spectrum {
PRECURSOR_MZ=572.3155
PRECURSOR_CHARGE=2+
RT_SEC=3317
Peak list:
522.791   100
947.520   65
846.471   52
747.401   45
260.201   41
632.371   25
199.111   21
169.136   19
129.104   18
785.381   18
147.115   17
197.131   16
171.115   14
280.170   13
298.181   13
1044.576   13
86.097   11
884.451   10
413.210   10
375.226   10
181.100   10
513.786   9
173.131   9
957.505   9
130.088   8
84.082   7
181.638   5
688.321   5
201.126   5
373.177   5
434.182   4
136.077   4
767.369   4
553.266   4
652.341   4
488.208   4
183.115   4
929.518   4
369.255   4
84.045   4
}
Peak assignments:
147.115 → y1
260.201 → y2
375.226 → y3
632.371 → y6
747.401 → y7
846.471 → y8
947.520 → y9
1044.576 → y10
522.791 → y10++
197.131 → b2
298.181 → b3
884.451 → b9
129.104 → y1-H2O
130.088 → y1-NH3
513.786 → y10-H2O++
280.170 → b3-H2O
652.341 → b7-H2O
169.136 → a2
171.115 → internal-PT-CO
173.131 → internal-TV-CO
181.100 → internal-PT-H2O
183.115 → internal-TV-H2O
199.111 → internal-PT
201.126 → internal-TV
373.177 → internal-TVDG
413.210 → internal-PTVD
84.082 → K-NH3 immonium
86.097 → L/I immonium
Sequence: VPTVDGTVDLK - near certain
Intensity explained: 89%
Bond coverage: 8 of 10
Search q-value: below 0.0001
Stretches of unproven order: G6-V8

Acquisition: Source organism: Arabidopsis thaliana. The sample: genotype: DCS2 overexpression (YFP tag); treatment: immunoprecipitation bait DCS2 (YFP tag). Digest: trypsin. Spectra from Orbitrap Fusion, fragmentation method HCD.